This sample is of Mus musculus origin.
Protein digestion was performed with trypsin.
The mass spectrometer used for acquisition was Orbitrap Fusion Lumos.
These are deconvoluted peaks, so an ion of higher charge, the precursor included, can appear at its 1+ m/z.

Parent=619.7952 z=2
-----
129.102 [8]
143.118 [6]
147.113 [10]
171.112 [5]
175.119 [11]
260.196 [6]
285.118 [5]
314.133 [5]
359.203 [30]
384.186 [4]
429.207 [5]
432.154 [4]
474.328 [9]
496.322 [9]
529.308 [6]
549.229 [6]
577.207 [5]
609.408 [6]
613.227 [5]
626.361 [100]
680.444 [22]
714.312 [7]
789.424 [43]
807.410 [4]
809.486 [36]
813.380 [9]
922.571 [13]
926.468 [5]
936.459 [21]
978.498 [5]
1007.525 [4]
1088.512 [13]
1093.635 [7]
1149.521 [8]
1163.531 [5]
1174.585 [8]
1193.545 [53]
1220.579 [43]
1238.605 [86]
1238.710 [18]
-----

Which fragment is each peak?
y1 +R at 175.119 | y3 +PS at 359.203 | y5 +GL at 529.308 | y6 +P at 626.361 | y7 +Y at 789.424 | y8 +M(+15.99) at 936.459 | b6 at 613.227 | b4-H2O at 285.118 | b5-H2O at 432.154 | b6-CH4SO at 549.229

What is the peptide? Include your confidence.
GGSTM(+15.99)YPGLPSR (confidence 99%)

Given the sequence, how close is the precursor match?
The deviation from the calculated m/z of 619.7953 is -0.2 ppm.

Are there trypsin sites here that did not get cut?
It has none.

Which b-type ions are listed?
b6.

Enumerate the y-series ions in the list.
y1, y3, y5, y6, y7 and y8.